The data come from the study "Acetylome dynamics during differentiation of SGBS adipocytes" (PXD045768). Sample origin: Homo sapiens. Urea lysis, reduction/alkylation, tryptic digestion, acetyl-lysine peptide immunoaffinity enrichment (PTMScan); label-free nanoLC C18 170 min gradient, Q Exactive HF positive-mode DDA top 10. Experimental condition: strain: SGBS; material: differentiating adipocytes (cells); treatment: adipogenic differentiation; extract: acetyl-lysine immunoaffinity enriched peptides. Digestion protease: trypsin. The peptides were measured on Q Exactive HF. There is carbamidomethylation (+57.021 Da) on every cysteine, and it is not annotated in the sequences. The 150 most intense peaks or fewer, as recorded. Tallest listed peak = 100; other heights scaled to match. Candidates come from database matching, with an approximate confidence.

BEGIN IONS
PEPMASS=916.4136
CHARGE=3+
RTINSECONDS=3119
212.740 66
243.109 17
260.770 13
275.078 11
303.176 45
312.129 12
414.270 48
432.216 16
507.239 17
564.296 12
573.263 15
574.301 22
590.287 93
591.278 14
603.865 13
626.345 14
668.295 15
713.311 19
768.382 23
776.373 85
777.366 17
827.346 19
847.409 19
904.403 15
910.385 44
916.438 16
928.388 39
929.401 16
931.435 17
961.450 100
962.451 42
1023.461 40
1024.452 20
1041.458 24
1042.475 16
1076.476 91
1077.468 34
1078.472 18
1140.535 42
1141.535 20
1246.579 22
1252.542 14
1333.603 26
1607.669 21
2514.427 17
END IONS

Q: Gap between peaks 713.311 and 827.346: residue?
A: The gap is 114.035, which matches asparagine (N), residue mass 114.043.

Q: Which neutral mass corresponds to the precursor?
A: Mass (neutral) 2746.219 Da, computed as (m/z − 1.00728) × 3.

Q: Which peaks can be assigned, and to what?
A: y(9) 961.450; y(5) 590.287; y(10) 1076.476; y(6) 776.373; y(2) 303.176; b(9)-H2O 910.385; b(11) 1140.535; y(9) 13C 962.451; b(10)-H2O 1023.461; b(9) 928.388; y(12) 1333.603; b(10) 1041.458; y(11) 1246.579; y(14) 1607.669; b(11) 13C 1141.535; b(10)-NH3 1024.452; b(7) 713.311; y(7) 847.409; b(8) 827.346; y(3) 432.216; y(5)-NH3 573.263; int. CN 275.078

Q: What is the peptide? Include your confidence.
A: FNAHGDANTIVCNSK(+42.01)DGGAWGTEQR 0.99

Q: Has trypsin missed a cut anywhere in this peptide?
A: No, none.

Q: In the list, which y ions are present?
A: y2, y3, y5, y6, y7, y9, y10, y11, y12 and y14.